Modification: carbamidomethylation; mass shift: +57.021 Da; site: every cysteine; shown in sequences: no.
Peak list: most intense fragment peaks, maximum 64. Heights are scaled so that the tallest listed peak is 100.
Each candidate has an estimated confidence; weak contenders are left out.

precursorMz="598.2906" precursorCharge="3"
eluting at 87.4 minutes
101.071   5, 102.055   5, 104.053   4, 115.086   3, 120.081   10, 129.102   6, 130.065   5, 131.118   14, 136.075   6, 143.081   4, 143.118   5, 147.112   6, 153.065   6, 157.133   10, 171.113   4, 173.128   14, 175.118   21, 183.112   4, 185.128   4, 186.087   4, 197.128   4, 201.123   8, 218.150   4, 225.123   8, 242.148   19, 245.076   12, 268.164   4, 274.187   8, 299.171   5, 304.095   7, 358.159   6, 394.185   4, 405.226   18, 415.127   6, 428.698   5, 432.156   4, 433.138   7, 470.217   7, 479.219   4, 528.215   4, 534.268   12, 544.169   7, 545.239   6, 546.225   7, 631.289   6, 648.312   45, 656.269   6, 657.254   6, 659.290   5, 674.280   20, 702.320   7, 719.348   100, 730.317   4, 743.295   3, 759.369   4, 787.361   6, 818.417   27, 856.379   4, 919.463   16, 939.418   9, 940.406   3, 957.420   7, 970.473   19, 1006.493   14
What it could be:
* LQGMDELSTVANEMVR, 99%
Modifications: none; Molecular formula: C73H125N21O27S2; Calculated monoisotopic mass: 1791.8495 Da; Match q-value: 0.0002; From protein: Phytochrome (AXG93_4343s1370, A0A176VU89); Location: 604-619; Observed mass: 1791.850 Da; Order not fixed by the main ion series: L1-Q2, M4-D5
Assigned peaks:
101.071   5 (Imm-Q), 102.055   5 (Imm-E), 104.053   4 (Imm-M), 115.086   3 (?), 120.081   10 (?), 129.102   6 (?), 130.065   5 (?), 131.118   14 (?), 136.075   6 (?), 143.081   4 (?), 143.118   5 (int(VA-CO)), 147.112   6 (?), 153.065   6 (?), 157.133   10 (?), 171.113   4 (int(VA)), 173.128   14 (int(LS-CO)), 175.118   21 (y1), 183.112   4 (int(LS-H2O)), 185.128   4 (?), 186.087   4 (int(QG)), 197.128   4 (?), 201.123   8 (int(LS)), 218.150   4 (?), 225.123   8 (b2-NH3), 242.148   19 (b2), 245.076   12 (int(DE)), 268.164   4 (?), 274.187   8 (y2), 299.171   5 (b3), 304.095   7 (int(GMD)), 358.159   6 (int(DEL)), 394.185   4 (?), 405.226   18 (y3), 415.127   6 (?), 428.698   5 (?), 432.156   4 (int(QGMD)), 433.138   7 (int(GMDE)), 470.217   7 (?), 479.219   4 (?), 528.215   4 (b5-NH3), 534.268   12 (y4), 544.169   7 (?), 545.239   6 (b5), 546.225   7 (?), 631.289   6 (y5-NH3), 648.312   45 (y5), 656.269   6 (b6-H2O), 657.254   6 (b6-NH3), 659.290   5 (?), 674.280   20 (b6), 702.320   7 (y6-NH3), 719.348   100 (y6), 730.317   4 (?), 743.295   3 (?), 759.369   4 (a7), 787.361   6 (b7), 818.417   27 (y7), 856.379   4 (b8-H2O), 919.463   16 (y8), 939.418   9 (?), 940.406   3 (?), 957.420   7 (?), 970.473   19 (?), 1006.493   14 (y9)

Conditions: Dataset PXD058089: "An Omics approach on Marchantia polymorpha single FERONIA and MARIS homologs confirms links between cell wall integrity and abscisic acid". Organism of origin: Marchantia polymorpha. Sample details: run type: fraction series; material: thallus with rhizoids; pooled conditions: Tak-1, Tak-2, Mpfer-1, Mpmri-1; extract: strong cation exchange fractionation; fraction: SCX fraction 6. Proteolysis: trypsin. Precursors were fragmented using HCD; instrument: Q Exactive Plus.